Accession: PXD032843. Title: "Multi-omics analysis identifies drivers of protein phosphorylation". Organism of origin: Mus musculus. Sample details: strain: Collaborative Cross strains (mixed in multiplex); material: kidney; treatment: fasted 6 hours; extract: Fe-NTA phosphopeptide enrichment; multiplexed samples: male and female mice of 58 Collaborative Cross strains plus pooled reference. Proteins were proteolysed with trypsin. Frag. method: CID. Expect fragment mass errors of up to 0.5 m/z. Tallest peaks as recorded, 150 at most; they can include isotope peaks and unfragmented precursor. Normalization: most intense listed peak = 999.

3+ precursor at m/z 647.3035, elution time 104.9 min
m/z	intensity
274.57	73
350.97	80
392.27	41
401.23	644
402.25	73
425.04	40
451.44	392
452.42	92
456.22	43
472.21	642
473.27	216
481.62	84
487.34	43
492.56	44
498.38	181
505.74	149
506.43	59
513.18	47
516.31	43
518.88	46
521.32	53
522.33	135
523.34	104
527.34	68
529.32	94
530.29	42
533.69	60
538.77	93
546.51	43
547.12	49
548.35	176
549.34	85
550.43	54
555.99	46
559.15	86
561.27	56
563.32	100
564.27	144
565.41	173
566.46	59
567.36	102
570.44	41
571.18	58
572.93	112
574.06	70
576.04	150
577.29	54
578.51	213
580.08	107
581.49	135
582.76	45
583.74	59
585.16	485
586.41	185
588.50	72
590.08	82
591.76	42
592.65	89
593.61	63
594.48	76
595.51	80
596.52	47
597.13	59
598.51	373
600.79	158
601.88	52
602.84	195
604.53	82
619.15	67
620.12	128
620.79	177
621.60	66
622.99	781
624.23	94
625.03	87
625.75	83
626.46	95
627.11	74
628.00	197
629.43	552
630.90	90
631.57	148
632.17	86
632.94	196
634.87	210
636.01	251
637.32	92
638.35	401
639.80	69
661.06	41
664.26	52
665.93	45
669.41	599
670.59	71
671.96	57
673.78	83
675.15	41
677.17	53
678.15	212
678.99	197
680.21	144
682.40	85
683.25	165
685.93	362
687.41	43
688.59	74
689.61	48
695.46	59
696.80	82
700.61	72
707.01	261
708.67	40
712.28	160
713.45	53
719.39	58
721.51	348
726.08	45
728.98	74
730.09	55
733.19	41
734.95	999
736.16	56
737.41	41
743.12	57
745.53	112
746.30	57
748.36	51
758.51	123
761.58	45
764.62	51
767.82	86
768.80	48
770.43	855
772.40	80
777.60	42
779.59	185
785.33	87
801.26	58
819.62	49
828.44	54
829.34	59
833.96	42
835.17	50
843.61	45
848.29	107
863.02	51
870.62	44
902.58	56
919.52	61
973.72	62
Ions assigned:
y3 401.23
y4 472.21
y5 585.16
y7 785.33
y11^2 625.75
b1 392.27
b5 848.29
b7^2 578.51
b10^2 734.95
b11^2 770.43
b7-H3PO4^2 529.32
b8-H3PO4^2 572.93
b9-H3PO4^2 629.43
b9-H2O^2 669.41
b10-H3PO4^2 685.93
b11-H3PO4^2 721.51
y3 13C 402.25
Plausible peptides:
#1 (tmtpro)-SMS(ph)SAFC(cam)SLLAPER, probability 45%
#2 (tmtpro)-SMSS(ph)AFC(cam)SLLAPER, probability 40%